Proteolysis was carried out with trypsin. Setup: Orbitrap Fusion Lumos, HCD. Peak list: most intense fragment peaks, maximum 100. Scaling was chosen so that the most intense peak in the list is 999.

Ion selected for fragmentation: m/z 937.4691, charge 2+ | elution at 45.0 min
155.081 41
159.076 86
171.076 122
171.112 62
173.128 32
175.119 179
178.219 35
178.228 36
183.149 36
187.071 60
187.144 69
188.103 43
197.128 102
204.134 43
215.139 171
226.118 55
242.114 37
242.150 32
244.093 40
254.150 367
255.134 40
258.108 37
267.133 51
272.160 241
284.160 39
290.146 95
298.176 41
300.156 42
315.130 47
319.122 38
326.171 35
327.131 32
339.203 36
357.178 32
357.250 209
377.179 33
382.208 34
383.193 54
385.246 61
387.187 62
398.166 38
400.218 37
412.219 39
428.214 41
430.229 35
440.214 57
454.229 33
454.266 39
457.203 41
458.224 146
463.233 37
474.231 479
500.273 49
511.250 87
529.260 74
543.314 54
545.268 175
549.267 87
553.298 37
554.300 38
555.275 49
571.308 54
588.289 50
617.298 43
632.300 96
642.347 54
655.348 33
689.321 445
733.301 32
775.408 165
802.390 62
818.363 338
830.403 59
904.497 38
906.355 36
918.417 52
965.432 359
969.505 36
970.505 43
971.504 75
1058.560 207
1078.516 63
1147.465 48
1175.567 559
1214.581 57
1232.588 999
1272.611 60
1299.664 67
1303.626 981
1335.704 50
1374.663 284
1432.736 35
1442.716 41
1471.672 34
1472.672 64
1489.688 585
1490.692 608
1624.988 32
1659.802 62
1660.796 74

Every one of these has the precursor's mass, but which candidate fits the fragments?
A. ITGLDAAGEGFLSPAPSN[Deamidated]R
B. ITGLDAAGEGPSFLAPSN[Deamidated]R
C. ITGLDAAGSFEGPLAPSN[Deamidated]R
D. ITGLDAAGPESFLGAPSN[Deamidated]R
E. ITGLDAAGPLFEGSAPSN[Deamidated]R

Option: E; peptide: ITGLDAAGPLFEGSAPSN[Deamidated]R.

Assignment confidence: very high
Assigned peaks: 175.119 is y1, 290.146 is y2, 377.179 is y3, 474.231 is y4, 545.268 is y5, 632.300 is y6, 689.321 is y7, 818.363 is y8, 965.432 is y9, 1078.516 is y10, 1175.567 is y11, 588.289 is y11++, 1232.588 is y12, 1303.626 is y13, 1374.663 is y14, 1489.688 is y15, 1659.802 is y17, 830.403 is y17++, 215.139 is b2, 272.160 is b3, 385.246 is b4, 500.273 is b5, 571.308 is b6, 642.347 is b7, 457.203 is y4-NH3, 1214.581 is y12-H2O, 1471.672 is y15-H2O, 1472.672 is y15-NH3, 197.128 is b2-H2O, 254.150 is b3-H2O, 553.298 is b6-H2O, 187.144 is a2, 357.250 is a4, 543.314 is a6, 155.081 is GP internal, 159.076 is TG internal, 171.112 is GL internal, 187.071 is DA internal, 226.118 is AGP internal, 258.108 is DAA internal, 300.156 is LDA internal, 315.130 is DAAG internal, 339.203 is AGPL internal, 357.178 is GLDA internal, 387.187 is TGLD internal, 1490.692 is y15 iso1, 1660.796 is y17 iso1